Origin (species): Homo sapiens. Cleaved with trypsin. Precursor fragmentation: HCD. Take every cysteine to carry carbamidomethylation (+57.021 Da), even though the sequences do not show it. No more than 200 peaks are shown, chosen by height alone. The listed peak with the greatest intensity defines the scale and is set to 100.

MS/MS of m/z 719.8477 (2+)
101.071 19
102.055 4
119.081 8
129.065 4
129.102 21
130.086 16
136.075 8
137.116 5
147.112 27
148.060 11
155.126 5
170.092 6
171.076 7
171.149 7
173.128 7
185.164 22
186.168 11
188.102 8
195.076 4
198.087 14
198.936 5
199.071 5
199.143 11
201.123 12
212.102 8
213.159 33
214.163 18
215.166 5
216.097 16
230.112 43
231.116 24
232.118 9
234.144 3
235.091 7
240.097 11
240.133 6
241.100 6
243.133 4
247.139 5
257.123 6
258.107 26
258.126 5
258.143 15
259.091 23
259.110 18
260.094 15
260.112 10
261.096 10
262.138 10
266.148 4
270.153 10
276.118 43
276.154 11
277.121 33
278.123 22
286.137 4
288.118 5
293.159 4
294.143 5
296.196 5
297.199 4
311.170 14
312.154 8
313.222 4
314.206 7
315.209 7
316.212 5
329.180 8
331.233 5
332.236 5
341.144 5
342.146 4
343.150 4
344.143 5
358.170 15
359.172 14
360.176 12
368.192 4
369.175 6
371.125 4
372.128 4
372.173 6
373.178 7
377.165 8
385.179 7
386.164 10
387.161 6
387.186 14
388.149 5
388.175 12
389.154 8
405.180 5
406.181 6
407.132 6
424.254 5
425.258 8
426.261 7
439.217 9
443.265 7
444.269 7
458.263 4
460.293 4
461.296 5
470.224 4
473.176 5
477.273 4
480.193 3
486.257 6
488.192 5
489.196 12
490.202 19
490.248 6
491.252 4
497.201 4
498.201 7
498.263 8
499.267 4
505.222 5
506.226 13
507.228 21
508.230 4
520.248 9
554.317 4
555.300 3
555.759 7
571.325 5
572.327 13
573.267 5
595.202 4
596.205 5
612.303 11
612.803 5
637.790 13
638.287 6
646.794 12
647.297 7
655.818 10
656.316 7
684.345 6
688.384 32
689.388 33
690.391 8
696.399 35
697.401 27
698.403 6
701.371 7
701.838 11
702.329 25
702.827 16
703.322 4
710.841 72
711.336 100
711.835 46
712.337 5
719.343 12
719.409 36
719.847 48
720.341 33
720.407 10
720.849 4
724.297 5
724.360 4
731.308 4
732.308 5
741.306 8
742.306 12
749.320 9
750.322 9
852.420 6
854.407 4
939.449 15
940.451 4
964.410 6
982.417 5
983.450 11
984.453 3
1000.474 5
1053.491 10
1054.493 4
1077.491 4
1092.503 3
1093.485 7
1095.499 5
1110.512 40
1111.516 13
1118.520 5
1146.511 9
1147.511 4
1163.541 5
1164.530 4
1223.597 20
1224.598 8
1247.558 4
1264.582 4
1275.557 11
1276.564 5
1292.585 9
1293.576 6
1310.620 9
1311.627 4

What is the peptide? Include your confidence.
QSLGNSQREYEK - 0.99

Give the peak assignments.
101.071 a(1)+ | 102.055 imm. E | 129.102 y(1)-H2O+ | 130.086 y(1)-NH3+ | 136.075 imm. Y | 147.112 y(1)+ | 173.128 int. SL-CO | 188.102 a(2)+ | 198.087 b(2)-H2O+ | 199.071 b(2)-NH3+ | 201.123 int. SL | 216.097 b(2)+ | 258.143 y(2)-H2O+ | 276.154 y(2)+ | 311.170 b(3)-H2O+ | 312.154 b(3)-NH3+ | 329.180 b(3)+ | 368.192 b(4)-H2O+ | 369.175 b(4)-NH3+ | 387.161 int. GNSQ | 439.217 y(3)+ | 470.224 y(7)++ | 555.759 y(9)++ | 573.267 b(10)-H2O++ | 612.303 y(10)++ | 612.803 y(10)++ 13C | 637.790 b(11)-H2O++ | 638.287 b(11)-H2O++ 13C | 646.794 b(11)++ | 647.297 b(11)++ 13C | 655.818 y(11)++ | 656.316 y(11)++ 13C | 710.841 parent-H2O++ | 711.336 parent-NH3++ | 711.835 parent-NH3++ 13C | 712.337 parent-NH3++ 13C2 | 719.847 parent++ | 724.360 y(5)+ | 852.420 y(6)+ | 854.407 b(8)-NH3+ | 939.449 y(7)+ | 940.451 y(7)+ 13C | 983.450 b(9)-NH3+ | 984.453 b(9)-NH3+ 13C | 1000.474 b(9)+ | 1053.491 y(8)+ | 1054.493 y(8)+ 13C | 1092.503 y(9)-H2O+ | 1093.485 y(9)-NH3+ | 1110.512 y(9)+ | 1111.516 y(9)+ 13C | 1146.511 b(10)-NH3+ | 1147.511 b(10)-NH3+ 13C | 1163.541 b(10)+ | 1223.597 y(10)+ | 1224.598 y(10)+ 13C | 1264.582 a(11)+ | 1275.557 b(11)-NH3+ | 1276.564 b(11)-NH3+ 13C | 1292.585 b(11)+ | 1310.620 y(11)+ | 1311.627 y(11)+ 13C

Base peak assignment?
The m/z 711.336 peak is parent-NH3++, meaning the whole peptide after loss of ammonia.